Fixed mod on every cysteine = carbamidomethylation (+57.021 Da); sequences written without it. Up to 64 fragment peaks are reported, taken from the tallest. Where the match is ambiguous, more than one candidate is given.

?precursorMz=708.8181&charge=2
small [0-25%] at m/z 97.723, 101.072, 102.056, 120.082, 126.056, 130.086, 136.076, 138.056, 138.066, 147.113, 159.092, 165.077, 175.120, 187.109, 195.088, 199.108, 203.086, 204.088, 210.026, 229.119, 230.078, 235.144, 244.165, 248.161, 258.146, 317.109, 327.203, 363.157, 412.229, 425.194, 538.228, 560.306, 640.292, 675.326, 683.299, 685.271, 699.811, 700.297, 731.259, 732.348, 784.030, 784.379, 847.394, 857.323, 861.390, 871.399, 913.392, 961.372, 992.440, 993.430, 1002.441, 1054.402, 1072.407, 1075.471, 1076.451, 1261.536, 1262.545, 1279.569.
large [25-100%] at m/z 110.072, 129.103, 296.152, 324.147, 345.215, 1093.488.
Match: HWTMEGDSQPTK, probability 0.99
PTMs: none
Molecular formula: C60H89N17O21S
Monoisotopic mass: 1415.6140 Da
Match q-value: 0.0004
Protein: Clathrin heavy chain (NEMVEDRAFT_v1g163153, A7RVC0)
Species: Nematostella vectensis
Order not shown by the fragments: S8-Q9
Labelled peaks: immonium Q = 101.072, immonium E = 102.056, immonium H = 110.072, y(1)-18 = 129.103, y(1)-17 = 130.086, y(1) = 147.113, immonium W = 159.092, int PT = 199.108, y(2) = 248.161, a(2) = 296.152, b(2) = 324.147, y(3)-18 = 327.203, y(3) = 345.215, b(3) = 425.194, b(4)-18 = 538.228, y(5) = 560.306, y(11)^2 = 640.292, y(6) = 675.326, b(5) = 685.271, prec-18^2 = 699.811, prec-17^2 = 700.297, y(7) = 732.348, b(7) = 857.323, y(8) = 861.390, y(9) = 992.440, b(9)-18 = 1054.402, b(9) = 1072.407, y(10)-18 = 1075.471, y(10)-17 = 1076.451, y(10) = 1093.488, y(11)-18 = 1261.536, y(11)-17 = 1262.545, y(11) = 1279.569

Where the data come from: Taxonomy: Nematostella vectensis. The sample: material: whole polyps (3 females pooled); strain: North Carolina population; treatment: control (20 °C, normal conditions). Peptides were produced with trypsin as the protease. The measurements used Q Exactive as the mass spectrometer and HCD for fragmentation.